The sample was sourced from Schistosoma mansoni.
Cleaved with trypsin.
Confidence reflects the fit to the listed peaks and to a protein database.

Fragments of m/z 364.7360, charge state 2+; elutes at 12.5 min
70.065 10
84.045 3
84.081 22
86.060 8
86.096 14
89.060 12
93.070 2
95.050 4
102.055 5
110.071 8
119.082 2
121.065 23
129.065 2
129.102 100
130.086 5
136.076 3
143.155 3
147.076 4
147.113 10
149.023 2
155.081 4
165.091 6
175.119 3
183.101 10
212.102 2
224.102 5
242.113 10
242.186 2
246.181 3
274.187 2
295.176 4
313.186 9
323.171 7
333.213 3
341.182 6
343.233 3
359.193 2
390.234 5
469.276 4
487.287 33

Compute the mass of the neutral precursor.
The value is 727.457 Da, the product of (m/z − 1.00728) and 2.

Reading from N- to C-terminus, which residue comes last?
Lysine (K).

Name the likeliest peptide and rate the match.
LKPGSVK
Estimated probability: 99%

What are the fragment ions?
y1 (147.113), y2 (246.181), y3 (333.213), y4 (390.234), y5 (487.287), b2 (242.186), y1-H2O (129.102), y1-NH3 (130.086), y5-H2O (469.276), internal PGS-H2O (224.102), internal PGS (242.113), internal PGSV (341.182), imm P (70.065), imm K-NH3 (84.081), imm L/I (86.096)

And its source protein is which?
Transgelin (A0A913KVP0), residues 65 to 71; number of other genes with the same peptide: 2.

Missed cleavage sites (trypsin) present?
No missed cleavages.

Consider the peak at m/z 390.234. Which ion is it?
It is y4 at m/z 390.234: the last 4 residues (GSVK), charge 1+.